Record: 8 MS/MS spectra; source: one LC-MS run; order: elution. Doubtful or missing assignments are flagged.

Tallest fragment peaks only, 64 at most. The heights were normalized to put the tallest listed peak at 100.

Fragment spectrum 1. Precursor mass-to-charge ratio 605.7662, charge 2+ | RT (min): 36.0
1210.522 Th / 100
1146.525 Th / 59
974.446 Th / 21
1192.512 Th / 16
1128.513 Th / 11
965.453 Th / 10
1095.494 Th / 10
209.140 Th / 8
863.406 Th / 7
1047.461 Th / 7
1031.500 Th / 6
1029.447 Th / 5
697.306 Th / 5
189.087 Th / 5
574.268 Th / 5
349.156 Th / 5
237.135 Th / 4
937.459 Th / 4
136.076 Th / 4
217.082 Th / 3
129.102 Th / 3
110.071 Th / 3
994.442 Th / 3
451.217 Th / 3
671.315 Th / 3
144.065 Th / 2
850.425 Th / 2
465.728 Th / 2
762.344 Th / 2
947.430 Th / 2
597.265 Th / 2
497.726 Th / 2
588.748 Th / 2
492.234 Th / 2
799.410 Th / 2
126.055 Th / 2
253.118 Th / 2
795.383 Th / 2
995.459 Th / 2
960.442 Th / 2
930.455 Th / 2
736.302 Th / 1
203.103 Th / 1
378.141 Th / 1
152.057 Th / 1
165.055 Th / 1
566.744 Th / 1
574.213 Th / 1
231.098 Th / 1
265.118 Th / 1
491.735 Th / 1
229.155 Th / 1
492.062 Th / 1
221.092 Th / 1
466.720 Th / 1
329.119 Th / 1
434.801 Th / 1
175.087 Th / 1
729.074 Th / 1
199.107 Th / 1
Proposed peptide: DTMKRYSM[+15.9949]Y [0.90]
Backbone bonds with an ion: 6 of 8
Fragment annotation: 136.076 is imm Y | 189.087 is a(2) | 217.082 is b(2) | 265.118 is y(2)-CH4SO | 329.119 is y(2) | 465.728 is y(7)-CH4SO^2 | 497.726 is y(7)^2 | 671.315 is y(5)-CH4SO | 795.383 is b(6) | 799.410 is y(6)-CH4SO | 863.406 is y(6) | 965.453 is b(8)-CH4SO | 994.442 is y(7) | 1029.447 is b(8) | 1031.500 is y(8)-CH4SO | 1095.494 is y(8) | 1210.522 is precursor

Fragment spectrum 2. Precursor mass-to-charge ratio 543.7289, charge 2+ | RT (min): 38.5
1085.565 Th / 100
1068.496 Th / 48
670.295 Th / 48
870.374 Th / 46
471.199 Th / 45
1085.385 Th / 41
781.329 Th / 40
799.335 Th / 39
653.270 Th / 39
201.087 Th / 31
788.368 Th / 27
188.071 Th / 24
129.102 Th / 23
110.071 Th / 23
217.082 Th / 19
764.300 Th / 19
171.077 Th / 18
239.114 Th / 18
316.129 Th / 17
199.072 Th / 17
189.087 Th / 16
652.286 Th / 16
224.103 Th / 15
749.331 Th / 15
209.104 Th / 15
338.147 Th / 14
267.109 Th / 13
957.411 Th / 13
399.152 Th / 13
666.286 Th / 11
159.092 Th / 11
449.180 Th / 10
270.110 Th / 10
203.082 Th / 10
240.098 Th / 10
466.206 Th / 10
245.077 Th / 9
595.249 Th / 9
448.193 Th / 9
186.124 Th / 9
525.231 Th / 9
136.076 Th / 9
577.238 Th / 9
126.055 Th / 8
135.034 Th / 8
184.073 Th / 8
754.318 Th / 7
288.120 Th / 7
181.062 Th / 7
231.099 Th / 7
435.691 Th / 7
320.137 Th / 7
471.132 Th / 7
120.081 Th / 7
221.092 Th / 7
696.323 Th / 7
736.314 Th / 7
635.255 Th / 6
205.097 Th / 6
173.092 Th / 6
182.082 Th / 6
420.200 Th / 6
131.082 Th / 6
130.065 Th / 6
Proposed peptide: ESAEQAHEW [0.98]
Backbone bonds with an ion: 6 of 8
Fragment annotation: 110.071 is imm H | 159.092 is imm W | 189.087 is a(2) | 199.072 is b(2)-H2O | 205.097 is y(1) | 217.082 is b(2) | 270.110 is b(3)-H2O | 288.120 is b(3) | 316.129 is y(2)-H2O | 320.137 is int(AHE-H2O) | 338.147 is int(AHE) | 399.152 is b(4)-H2O | 435.691 is y(7)^2 | 466.206 is int(EQAH) | 471.199 is y(3) | 652.286 is y(5)-H2O | 653.270 is y(5)-NH3 | 670.295 is y(5) | 781.329 is y(6)-H2O | 799.335 is y(6) | 870.374 is y(7) | 957.411 is y(8)

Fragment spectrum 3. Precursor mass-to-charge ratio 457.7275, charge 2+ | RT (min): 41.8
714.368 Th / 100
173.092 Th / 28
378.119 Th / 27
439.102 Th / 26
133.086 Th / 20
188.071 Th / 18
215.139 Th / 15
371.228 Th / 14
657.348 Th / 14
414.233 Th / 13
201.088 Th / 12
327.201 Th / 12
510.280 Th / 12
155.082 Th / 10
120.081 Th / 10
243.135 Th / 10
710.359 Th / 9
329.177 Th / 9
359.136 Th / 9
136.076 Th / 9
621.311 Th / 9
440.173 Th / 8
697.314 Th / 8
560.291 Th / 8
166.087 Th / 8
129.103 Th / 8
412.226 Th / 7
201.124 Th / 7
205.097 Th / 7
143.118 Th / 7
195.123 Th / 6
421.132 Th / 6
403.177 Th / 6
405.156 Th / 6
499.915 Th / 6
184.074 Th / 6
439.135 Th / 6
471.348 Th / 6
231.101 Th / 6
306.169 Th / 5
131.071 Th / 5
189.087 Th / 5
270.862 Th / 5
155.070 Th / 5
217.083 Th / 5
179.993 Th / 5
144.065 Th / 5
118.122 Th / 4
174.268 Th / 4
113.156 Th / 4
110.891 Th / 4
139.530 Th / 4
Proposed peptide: AEGPARGAW [0.85]
Backbone bonds with an ion: 4 of 8
Fragment annotation: 173.092 is a(2) | 201.088 is b(2) | 205.097 is y(1) | 329.177 is y(6)^2 | 560.291 is y(5) | 621.311 is b(7)-H2O | 657.348 is y(6) | 710.359 is b(8) | 714.368 is y(7)

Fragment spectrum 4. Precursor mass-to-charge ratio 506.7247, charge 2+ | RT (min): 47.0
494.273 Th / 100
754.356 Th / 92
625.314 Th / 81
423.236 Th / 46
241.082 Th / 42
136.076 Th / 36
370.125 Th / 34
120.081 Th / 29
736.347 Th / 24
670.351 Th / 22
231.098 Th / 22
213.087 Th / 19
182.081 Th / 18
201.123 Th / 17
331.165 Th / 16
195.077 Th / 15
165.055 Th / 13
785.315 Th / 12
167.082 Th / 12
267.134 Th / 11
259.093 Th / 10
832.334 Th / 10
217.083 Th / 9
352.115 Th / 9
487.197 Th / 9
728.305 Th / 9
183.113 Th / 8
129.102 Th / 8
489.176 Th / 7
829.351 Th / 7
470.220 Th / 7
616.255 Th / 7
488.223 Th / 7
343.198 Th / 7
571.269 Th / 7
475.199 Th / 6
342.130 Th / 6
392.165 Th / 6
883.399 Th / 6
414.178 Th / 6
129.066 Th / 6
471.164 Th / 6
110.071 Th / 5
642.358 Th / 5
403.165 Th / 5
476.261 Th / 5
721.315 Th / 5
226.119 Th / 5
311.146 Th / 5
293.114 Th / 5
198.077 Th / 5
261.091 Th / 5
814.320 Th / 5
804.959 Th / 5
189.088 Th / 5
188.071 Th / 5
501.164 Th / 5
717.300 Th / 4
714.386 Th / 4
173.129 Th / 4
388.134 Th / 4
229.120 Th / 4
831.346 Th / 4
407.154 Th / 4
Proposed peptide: EEEMARTF [0.99]
Backbone bonds with an ion: 6 of 7
Fragment annotation: 120.081 is imm F | 231.098 is a(2) | 241.082 is b(2)-H2O | 259.093 is b(2) | 261.091 is int(EM) | 267.134 is y(2) | 370.125 is b(3)-H2O | 388.134 is b(3) | 423.236 is y(3) | 476.261 is y(4)-H2O | 494.273 is y(4) | 501.164 is b(4)-H2O | 625.314 is y(5) | 728.305 is b(6)-H2O | 736.347 is y(6)-H2O | 754.356 is y(6) | 829.351 is b(7)-H2O | 883.399 is y(7)

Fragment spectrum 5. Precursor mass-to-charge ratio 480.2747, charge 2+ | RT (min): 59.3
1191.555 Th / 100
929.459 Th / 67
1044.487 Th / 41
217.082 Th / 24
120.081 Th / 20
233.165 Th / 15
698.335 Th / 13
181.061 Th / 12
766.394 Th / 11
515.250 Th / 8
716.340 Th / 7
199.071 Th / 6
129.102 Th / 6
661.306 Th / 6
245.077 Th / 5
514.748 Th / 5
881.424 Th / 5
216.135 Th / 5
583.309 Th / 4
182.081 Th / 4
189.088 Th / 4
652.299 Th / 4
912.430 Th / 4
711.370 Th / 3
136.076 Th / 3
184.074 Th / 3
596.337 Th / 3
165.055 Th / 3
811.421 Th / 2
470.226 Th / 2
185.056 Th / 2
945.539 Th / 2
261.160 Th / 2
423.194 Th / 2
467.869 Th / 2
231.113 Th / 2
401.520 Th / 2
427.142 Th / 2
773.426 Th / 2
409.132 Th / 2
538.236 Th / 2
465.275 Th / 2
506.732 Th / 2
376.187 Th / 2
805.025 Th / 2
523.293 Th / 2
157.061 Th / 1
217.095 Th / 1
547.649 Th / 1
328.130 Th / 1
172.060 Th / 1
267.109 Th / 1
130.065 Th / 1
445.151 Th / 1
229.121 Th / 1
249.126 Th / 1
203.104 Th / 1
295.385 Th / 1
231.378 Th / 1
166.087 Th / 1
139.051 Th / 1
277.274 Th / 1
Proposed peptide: not identified

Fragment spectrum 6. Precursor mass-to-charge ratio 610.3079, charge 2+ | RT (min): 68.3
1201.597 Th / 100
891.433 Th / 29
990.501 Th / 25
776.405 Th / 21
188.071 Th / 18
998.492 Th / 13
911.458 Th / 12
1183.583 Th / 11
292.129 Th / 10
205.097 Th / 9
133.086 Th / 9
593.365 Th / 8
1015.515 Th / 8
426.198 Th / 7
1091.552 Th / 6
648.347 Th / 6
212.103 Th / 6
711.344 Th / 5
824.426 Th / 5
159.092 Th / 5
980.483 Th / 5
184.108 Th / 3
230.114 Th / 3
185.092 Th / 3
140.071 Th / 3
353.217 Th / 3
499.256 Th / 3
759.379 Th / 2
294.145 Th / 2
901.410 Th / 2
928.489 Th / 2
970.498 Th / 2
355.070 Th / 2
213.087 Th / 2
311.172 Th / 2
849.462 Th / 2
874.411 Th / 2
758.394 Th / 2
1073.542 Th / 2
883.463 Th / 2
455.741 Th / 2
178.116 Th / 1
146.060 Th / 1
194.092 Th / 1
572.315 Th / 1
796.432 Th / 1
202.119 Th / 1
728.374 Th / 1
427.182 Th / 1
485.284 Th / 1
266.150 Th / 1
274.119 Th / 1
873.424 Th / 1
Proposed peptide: QTVDQRLSSW [0.99]
Backbone bonds with an ion: 8 of 9
Fragment annotation: 159.092 is imm W | 202.119 is a(2) | 205.097 is y(1) | 212.103 is b(2)-H2O | 213.087 is b(2)-NH3 | 230.114 is b(2) | 274.119 is y(2)-H2O | 292.129 is y(2) | 311.172 is b(3)-H2O | 426.198 is b(4)-H2O | 427.182 is b(4)-NH3 | 455.741 is b(8)-H2O^2 | 485.284 is int(QRLS) | 499.256 is b(9)-H2O^2 | 648.347 is y(5) | 711.344 is b(6)-NH3 | 728.374 is b(6) | 758.394 is y(6)-H2O | 759.379 is y(6)-NH3 | 776.405 is y(6) | 824.426 is b(7)-NH3 | 873.424 is y(7)-H2O | 874.411 is y(7)-NH3 | 891.433 is y(7) | 911.458 is b(8)-NH3 | 928.489 is b(8) | 990.501 is y(8) | 998.492 is b(9)-NH3 | 1015.515 is b(9) | 1073.542 is y(9)-H2O | 1091.552 is y(9)

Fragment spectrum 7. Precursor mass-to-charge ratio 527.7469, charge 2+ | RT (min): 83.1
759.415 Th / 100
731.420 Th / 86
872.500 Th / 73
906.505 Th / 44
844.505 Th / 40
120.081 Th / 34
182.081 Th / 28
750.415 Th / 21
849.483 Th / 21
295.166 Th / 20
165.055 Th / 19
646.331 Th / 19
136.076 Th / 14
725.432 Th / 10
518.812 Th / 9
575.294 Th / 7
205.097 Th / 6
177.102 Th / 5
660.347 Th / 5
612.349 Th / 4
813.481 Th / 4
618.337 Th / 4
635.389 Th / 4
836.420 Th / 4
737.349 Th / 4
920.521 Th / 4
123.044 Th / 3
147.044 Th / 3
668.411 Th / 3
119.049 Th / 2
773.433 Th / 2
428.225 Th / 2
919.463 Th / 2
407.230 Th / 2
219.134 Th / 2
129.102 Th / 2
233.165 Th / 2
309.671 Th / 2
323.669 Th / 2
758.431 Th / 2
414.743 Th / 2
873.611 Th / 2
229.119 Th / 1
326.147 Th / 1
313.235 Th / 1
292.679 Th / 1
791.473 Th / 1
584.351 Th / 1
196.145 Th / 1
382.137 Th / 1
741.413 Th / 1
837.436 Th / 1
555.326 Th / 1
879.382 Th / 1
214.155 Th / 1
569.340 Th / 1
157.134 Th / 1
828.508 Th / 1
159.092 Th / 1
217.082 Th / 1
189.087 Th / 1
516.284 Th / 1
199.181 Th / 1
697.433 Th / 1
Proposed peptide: not identified
A peptide near this m/z would explain some peaks: FGVDRAILY [z=2] - 182.081 is y(1) | 205.097 is b(2) | 295.166 is y(2) | 575.294 is b(5) | 635.389 is y(5) | 646.331 is b(6) | 750.415 is y(6) | 759.415 is b(7) | 849.483 is y(7) | 872.500 is b(8) | 906.505 is y(8)

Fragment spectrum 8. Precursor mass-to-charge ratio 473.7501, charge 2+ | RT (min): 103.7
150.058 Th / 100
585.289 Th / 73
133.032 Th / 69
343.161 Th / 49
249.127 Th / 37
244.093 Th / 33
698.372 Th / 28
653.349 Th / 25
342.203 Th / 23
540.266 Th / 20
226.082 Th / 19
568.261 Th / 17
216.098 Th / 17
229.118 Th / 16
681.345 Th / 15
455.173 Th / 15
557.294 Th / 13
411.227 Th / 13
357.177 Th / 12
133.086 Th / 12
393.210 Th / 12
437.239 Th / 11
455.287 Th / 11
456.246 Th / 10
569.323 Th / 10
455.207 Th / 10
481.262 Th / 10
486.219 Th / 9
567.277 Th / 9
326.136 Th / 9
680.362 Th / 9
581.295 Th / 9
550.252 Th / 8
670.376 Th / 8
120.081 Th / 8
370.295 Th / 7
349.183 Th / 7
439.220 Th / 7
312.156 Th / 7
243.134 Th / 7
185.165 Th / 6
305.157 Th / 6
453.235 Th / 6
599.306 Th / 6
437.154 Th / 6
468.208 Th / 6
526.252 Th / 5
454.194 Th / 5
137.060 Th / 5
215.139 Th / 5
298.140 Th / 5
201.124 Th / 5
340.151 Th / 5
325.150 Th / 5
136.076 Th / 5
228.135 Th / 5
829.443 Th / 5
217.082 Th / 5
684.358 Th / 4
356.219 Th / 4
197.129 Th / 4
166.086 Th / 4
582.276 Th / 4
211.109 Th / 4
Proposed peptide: NEVLEIVM [0.65] / NEVELLVM [0.30]
Fragment annotation (first sequence): 150.058 is y(1) | 201.124 is int(EV-CO) | 211.109 is int(EV-H2O) | 215.139 is int(LE-CO) | 216.098 is a(2) | 226.082 is b(2)-H2O | 229.118 is int(EV) | 243.134 is int(LE) | 244.093 is b(2) | 249.127 is y(2) | 325.150 is b(3)-H2O | 326.136 is b(3)-NH3 | 342.203 is int(EVL) | 343.161 is b(3) | 356.219 is int(LEI) | 439.220 is b(4)-NH3 | 455.287 is int(VLEI) | 456.246 is b(4) | 557.294 is a(5) | 567.277 is b(5)-H2O | 568.261 is b(5)-NH3 | 585.289 is b(5) | 670.376 is a(6) | 680.362 is b(6)-H2O | 681.345 is b(6)-NH3 | 698.372 is b(6)

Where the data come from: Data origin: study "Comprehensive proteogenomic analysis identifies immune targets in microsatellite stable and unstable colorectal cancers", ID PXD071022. The biological source of the sample is Homo sapiens. Experimental condition: material: primary tumor tissue (large intestine); clinical group: colorectal adenocarcinoma; extract: HLA class I peptides (W6/32 immunoprecipitation). The analysis was done without digesting the sample with a protease. Instrument for these spectra: Orbitrap Ascend.